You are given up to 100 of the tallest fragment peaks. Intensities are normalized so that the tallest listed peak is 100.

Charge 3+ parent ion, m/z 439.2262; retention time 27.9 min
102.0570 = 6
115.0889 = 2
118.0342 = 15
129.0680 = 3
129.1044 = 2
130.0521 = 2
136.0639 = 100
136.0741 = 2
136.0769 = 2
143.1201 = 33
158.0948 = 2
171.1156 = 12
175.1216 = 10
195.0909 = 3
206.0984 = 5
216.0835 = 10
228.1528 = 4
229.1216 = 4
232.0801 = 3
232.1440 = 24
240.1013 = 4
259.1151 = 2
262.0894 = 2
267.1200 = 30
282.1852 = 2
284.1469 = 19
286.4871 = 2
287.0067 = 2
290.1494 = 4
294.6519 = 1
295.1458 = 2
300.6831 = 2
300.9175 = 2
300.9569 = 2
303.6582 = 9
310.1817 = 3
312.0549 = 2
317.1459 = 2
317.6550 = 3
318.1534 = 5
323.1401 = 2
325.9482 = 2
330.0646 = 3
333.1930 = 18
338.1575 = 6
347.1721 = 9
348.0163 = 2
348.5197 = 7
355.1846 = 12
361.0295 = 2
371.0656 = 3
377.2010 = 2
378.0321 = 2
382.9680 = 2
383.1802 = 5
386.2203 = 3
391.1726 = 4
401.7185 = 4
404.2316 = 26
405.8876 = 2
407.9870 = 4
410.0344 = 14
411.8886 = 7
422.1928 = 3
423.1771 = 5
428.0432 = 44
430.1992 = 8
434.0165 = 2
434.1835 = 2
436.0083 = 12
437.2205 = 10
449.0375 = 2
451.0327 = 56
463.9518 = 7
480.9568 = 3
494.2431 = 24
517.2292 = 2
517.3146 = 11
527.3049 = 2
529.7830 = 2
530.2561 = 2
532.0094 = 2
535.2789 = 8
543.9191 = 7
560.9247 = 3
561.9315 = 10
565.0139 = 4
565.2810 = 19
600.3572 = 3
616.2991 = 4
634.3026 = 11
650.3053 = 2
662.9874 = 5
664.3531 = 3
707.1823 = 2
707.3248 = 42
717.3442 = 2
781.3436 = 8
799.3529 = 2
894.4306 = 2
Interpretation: EQGHTVM[Oxidation]IATGR (0.99)
PTMs: oxidation on M7
Theoretical neutral mass: 1314.6350 Da
Matched intensity: 18%
Backbone bonds with an ion: 7 of 11
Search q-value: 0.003
From protein: 5-amino-6-ribitylamino-2,4(1H, 3H)-pyrimidinedione 5'-phosphate phosphatase (Promiscuous) (ribZC, A0A1D2KYN2)
Protein positions: 34-45
Organism: Brochothrix thermosphacta
Stretches of unproven order: E1-Q2, G3-V6
Fragment assignments:
m/z 102.0570: a1
m/z 158.0948: y1-NH3
m/z 175.1216: y1
m/z 232.1440: y2
m/z 240.1013: b2-H2O
m/z 317.6550: b6-H2O(2+)
m/z 333.1930: y3
m/z 386.2203: y4-H2O
m/z 391.1726: b7-H2O(2+)
m/z 404.2316: y4
m/z 434.1835: b4-H2O
m/z 517.3146: y5
m/z 529.7830: y10(2+)
m/z 600.3572: y6-CH4SO
m/z 634.3026: b6-H2O
m/z 664.3531: y6
m/z 781.3436: b7-H2O
m/z 799.3529: b7
m/z 894.4306: b8-H2O

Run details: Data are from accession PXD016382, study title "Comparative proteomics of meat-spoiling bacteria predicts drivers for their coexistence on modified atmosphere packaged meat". Recorded for this sample: material: bacterial cells; medium: meat simulation medium; time: exponential growth phase. The proteins underwent trypsin digestion. The measurements used Q Exactive HF-X as the mass spectrometer and HCD for fragmentation.